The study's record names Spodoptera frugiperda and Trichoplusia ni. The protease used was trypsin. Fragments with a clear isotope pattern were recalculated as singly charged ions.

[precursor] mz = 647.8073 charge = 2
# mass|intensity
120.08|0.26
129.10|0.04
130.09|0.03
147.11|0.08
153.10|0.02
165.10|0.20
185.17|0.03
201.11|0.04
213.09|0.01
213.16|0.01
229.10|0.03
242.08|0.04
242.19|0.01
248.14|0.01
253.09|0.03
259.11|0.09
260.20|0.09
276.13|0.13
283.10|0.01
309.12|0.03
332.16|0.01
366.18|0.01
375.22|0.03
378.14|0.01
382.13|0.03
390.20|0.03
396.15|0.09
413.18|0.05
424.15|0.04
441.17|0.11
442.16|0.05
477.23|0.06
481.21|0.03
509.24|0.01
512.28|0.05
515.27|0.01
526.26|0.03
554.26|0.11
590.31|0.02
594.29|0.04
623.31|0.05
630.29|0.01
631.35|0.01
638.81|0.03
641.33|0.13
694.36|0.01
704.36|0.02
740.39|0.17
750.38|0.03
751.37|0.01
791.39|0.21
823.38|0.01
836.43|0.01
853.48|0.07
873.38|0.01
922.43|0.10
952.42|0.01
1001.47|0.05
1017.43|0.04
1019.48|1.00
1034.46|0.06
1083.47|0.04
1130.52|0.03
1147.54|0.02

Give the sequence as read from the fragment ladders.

Precursor neutral mass is 1293.600 Da (m/z 647.8073, charge state 2+).

y ladder, starting at 19.018 for water plus a proton, read from the C-terminus:
y1 147.11: +128.09 = K
y 390.20: +243.09 = possibly D + Q, or E + N, or G + W
y 477.23: +87.03 = S
y 590.31: +113.08 = L/I
y 704.36: +114.05 = N
y 791.39: +87.03 = S
y 922.43: +131.04 = M
y 1019.48: +97.05 = P
y 1147.54: +128.06 = Q
From the end of the y ladder to the whole peptide (MH+): 147.07 = F

Putting the steps together: FQPMSNLS<243.09>K. This is not a full sequence. L stands for leucine or isoleucine, which have the same mass.

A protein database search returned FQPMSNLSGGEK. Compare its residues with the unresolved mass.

- GGE: calculated 243.086, observed 243.09
The whole peptide comes to 1293.602 Da, against 1293.600 measured.

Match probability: 99%
Ions assigned: 1019.48 y10 | 120.08 immonium F | 791.39 y8 | 276.13 b2 | 922.43 y9 | 259.11 b2-17 | 147.11 y1 | 477.23 y5 | 1001.47 y10-18 | 129.10 y1-18 | 1130.52 y11-17 | 638.81 precursor-18^2 | 390.20 y4 | 130.09 y1-17 | 704.36 y7 | 1147.54 y11 | 590.31 y6 | 248.14 a2